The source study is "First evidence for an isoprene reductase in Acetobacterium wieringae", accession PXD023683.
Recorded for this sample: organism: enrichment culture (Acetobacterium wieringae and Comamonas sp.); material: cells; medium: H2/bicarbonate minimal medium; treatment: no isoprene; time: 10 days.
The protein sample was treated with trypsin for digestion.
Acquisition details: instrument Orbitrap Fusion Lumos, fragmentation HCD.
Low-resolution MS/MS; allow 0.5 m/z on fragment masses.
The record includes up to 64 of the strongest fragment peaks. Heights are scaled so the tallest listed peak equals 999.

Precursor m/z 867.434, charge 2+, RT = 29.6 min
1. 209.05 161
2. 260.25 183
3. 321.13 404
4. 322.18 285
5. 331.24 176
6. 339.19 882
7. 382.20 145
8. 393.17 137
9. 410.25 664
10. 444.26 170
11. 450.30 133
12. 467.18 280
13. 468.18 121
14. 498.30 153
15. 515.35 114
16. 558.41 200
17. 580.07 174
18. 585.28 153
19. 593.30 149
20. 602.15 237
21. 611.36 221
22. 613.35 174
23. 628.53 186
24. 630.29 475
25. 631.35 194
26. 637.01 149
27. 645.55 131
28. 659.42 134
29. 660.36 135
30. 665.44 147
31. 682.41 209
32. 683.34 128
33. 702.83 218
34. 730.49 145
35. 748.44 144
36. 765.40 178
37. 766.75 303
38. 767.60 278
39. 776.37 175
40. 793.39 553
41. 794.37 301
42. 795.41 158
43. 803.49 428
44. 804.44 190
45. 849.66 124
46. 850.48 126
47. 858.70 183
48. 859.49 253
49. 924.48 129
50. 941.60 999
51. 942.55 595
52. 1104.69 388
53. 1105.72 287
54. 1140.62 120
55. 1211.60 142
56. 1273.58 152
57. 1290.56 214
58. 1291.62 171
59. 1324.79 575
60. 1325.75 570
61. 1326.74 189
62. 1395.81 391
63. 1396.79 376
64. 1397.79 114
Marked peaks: 260.25 [y2], 331.24 [y3], 444.26 [y4], 558.41 [y5], 659.42 [y6], 730.49 [y7], 941.60 [y9], 1104.69 [y10], 1324.79 [y12], 1395.81 [y13], 339.19 [b3], 410.25 [b4], 467.18 [b5], 630.29 [b6], 793.39 [b7], 1290.56 [b12], 321.13 [b3-H2O], 393.17 [b4-NH3], 450.30 [b5-NH3], 613.35 [b6-NH3], 776.37 [b7-NH3], 1273.58 [b12-NH3], 382.20 [a4], 765.40 [a7], 858.70 [p-H2O++], 468.18 [b5 13C], 631.35 [b6 13C], 794.37 [b7 13C], 942.55 [y9 13C], 1105.72 [y10 13C], 1291.62 [b12 13C], 1325.75 [y12 13C], 1396.79 [y13 13C]
Candidates, best first: {"SNHAGYYPNATNIALK": "99%"}
Chemical formula: C77H116N22O24; Matched intensity: 66%; Bond coverage: 11 of 15; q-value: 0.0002; Neutral mass: 1732.853 Da; Order not fixed by the main ion series: S1-H3, P8-N9, L15-K16